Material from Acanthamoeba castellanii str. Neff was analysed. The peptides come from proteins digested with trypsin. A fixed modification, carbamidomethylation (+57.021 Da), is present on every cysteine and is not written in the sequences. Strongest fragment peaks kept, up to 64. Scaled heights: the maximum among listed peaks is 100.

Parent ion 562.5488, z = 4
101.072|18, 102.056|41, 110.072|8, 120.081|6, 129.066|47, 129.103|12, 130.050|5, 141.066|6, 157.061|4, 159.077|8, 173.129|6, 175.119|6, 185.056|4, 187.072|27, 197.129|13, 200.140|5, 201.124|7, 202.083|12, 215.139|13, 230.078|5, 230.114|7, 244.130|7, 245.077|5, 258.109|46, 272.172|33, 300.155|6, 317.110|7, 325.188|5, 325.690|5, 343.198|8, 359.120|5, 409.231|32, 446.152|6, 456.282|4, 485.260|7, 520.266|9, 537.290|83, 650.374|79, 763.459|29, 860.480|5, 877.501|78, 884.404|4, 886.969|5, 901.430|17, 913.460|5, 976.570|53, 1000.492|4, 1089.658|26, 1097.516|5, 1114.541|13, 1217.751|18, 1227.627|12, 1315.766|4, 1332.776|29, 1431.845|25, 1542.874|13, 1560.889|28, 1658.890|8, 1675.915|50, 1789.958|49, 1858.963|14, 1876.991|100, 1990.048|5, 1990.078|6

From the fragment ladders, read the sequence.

Precursor m/z = 562.5488, charge = 4+, neutral mass = 2246.166 Da.

From a start of water plus a proton (19.018), the y ions read from the C-terminal end:
y1 175.119: +156.101 = R
y2 272.172: +97.053 = P
y3 409.231: +137.059 = H
y4 537.290: +128.059 = Q
y5 650.374: +113.084 = L/I
y6 763.459: +113.085 = L/I
y7 877.501: +114.042 = N
y8 976.570: +99.069 = V
y9 1089.658: +113.088 = L/I
y10 1217.751: +128.093 = K
y11 1332.776: +115.025 = D
y12 1431.845: +99.069 = V
y13 1560.889: +129.044 = E
y14 1675.915: +115.026 = D
y15 1789.958: +114.043 = N
y16 1876.991: +87.033 = S
y17 1990.078: +113.087 = L/I
From the end of the y ladder to the whole peptide (MH+): 257.10 = perhaps C(+57.02) + P, or E + Q (order unknown)

With a proton (1.007) as the starting point, the b ladder from the N-terminus reads:
b ion 129.066: +128.059 = perhaps Q, or A + G (order unknown)
b ion 258.109: +129.043 = E

The steps fix (128.059 Da)ELSNDEVDKLVNLLQHPR, where a mass stands for residues that they leave open. Any L could be I.

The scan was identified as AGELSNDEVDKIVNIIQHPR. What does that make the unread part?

128.059 Da is AG, whose residues add up to 128.059.
Its calculated mass is 2246.166 Da, and the precursor gives 2246.166.

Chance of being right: 0.99
Ion assignments:
101.072 a2
102.056 immonium E
110.072 immonium H
129.066 b2
159.077 internal GE-CO
173.129 internal LS-CO
175.119 y1
187.072 internal GE
201.124 internal LS
202.083 internal SN
230.078 internal ND
230.114 a3
244.130 internal DK
245.077 internal DE
258.109 b3
272.172 y2
300.155 internal GEL
317.110 internal SND
325.690 y5++
343.198 internal VDK
359.120 internal NDE
409.231 y3
446.152 internal SNDE
456.282 internal VDKI
520.266 y4-NH3
537.290 y4
650.374 y5
763.459 y6
860.480 y7-NH3
877.501 y7
886.969 y15-NH3++
976.570 y8
1089.658 y9
1217.751 y10
1332.776 y11
1431.845 y12
1542.874 y13-H2O
1560.889 y13
1658.890 y14-NH3
1675.915 y14
1789.958 y15
1876.991 y16
1990.078 y17